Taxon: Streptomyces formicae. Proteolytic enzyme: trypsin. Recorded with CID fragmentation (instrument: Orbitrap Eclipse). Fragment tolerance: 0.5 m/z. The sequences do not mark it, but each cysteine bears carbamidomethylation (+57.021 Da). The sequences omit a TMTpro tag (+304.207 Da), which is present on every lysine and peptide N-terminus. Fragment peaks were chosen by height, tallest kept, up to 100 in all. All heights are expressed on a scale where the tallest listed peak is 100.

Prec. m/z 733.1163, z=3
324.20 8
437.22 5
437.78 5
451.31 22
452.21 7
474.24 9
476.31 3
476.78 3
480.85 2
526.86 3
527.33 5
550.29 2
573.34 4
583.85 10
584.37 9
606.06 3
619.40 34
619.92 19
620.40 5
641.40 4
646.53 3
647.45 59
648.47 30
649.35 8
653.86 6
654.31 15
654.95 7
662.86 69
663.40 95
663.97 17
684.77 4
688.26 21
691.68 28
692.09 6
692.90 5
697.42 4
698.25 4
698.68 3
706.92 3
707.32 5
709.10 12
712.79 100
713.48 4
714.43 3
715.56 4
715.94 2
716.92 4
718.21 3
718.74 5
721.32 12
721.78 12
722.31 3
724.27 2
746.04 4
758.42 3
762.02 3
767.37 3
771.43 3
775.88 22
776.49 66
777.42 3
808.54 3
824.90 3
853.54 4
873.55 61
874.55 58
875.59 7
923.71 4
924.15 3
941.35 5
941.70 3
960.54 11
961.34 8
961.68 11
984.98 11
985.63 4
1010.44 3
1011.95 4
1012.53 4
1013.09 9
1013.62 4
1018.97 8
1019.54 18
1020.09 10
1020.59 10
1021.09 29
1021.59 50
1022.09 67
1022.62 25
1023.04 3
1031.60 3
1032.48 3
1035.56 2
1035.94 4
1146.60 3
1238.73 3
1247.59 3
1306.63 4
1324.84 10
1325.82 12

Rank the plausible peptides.
* KLTTNASPEPVK: firm

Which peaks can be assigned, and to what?
y1 +K at 451.31, y2 +V at 550.29, y3 +P at 647.45, y4 +E at 776.49, y5 +P at 873.55, y6 +S at 960.54, y6++ at 480.85, y7 +A at 1031.60, y8++ +N at 573.34, b5++ at 583.85, b6++ +A at 619.40, b7 +S at 1324.84, b7++ at 663.40, b9++ +PE at 775.88, a3 at 923.71, b7-H2O++ or b7-NH3++ at 654.31, y1 M+1 at 452.21, y3 M+1 at 648.47, y4 M+1 at 777.42

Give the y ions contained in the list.
y1, y2, y3, y4, y5, y6, y7 and y8.

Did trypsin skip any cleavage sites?
Yes; the enzyme missed 1, after K1.

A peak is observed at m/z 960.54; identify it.
At m/z 960.54 the ion is y6, which denotes the last 6 residues (SPEPVK), charge 1+.

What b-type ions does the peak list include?
b5, b6, b7 and b9.